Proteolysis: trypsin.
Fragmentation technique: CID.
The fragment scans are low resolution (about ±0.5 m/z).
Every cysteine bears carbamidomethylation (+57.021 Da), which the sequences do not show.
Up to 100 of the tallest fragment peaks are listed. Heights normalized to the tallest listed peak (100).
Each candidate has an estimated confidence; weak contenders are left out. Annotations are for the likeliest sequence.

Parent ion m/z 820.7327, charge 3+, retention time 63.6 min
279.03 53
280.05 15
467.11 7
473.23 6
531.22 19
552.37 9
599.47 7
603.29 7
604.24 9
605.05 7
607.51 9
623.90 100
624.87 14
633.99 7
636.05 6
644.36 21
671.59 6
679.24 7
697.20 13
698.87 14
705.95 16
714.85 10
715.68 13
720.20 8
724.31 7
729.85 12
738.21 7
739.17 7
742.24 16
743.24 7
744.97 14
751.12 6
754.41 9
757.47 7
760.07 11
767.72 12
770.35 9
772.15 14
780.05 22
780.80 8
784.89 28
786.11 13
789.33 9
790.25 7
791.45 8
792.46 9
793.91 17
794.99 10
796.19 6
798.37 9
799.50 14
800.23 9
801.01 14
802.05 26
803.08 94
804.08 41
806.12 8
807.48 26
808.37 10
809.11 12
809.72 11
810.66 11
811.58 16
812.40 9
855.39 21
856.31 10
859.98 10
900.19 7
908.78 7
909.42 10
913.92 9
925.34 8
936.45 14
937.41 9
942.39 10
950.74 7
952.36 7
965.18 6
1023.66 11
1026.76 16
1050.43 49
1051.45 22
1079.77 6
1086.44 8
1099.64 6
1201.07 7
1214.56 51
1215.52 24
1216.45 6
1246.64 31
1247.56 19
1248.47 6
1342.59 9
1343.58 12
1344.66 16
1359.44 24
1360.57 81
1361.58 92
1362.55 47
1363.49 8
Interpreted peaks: 531.22 -> y(5), 644.36 -> y(6) +I, 807.48 -> y(7) +Y, 936.45 -> y(8) +E, 1050.43 -> y(9) +N, 1246.64 -> y(11) +PV, 623.90 -> y(11)²⁺, 760.07 -> y(14)²⁺ +SGQ, 803.08 -> y(15)²⁺ +S, 859.98 -> y(16)²⁺ +I, 742.24 -> b(6), 855.39 -> b(7) +I, 942.39 -> b(8) +S, 1086.44 -> b(10) +SG, 1214.56 -> b(11) +Q, 705.95 -> b(13)²⁺ +PV, 724.31 -> b(6)-H2O, 925.34 -> y(17)²⁺ or b(8)-NH3, 743.24 -> b(6) iso1, 808.37 -> y(7) iso1, 856.31 -> b(7) iso1, 937.41 -> y(8) iso1, 1051.45 -> y(9) iso1, 1215.52 -> b(11) iso1, 1247.56 -> y(11) iso1
Call: FKDGYMISSGQPVNEYIDAAVR
Conf.: confident, 99%
Other candidates: none found
Mods: none; Molecular formula: C109H166N28O35S; Monoisotopic mass: 2459.1791 Da; Error: -1.2 ppm; Intensity explained: 37%; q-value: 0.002; Measured neutral mass: 2459.176 Da